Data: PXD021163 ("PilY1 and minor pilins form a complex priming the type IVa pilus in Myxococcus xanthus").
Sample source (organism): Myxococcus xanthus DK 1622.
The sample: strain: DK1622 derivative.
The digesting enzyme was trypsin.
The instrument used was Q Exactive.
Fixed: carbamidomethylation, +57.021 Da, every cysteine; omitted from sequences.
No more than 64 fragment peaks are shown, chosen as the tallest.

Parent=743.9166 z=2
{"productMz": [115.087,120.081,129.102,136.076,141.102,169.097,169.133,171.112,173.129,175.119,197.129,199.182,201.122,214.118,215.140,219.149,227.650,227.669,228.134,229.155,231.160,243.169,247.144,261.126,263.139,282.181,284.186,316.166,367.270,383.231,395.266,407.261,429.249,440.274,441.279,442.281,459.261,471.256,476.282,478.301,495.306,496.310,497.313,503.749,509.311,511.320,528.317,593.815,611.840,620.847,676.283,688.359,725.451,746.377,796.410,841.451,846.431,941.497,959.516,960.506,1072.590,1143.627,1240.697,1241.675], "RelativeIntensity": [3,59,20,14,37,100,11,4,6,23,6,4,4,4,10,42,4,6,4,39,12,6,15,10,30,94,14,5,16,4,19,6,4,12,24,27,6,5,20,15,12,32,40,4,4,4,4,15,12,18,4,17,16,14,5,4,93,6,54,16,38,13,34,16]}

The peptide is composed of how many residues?
The peptide is 14 residues long.

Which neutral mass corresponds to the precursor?
1485.819 Da, i.e. (m/z − 1.00728) × 2.

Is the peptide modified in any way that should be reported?
None.

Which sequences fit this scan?
FVPALLTGPDTSLR
Assignment confidence: 99%
Competing matches: none found

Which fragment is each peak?
175.12 y1 | 476.28 y4 | 688.36 y6 | 846.43 y8 | 959.52 y9 | 1072.59 y10 | 1143.63 y11 | 1240.70 y12 | 620.85 y12^2+ | 247.14 b2 | 528.32 b5 | 459.26 y4-17 | 941.50 y9-18 | 471.26 y9-18^2+ | 611.84 y12-18^2+ | 219.15 a2 | 282.18 PAL internal | 395.27 PALL internal | 496.31 PALLT internal | 120.08 F immonium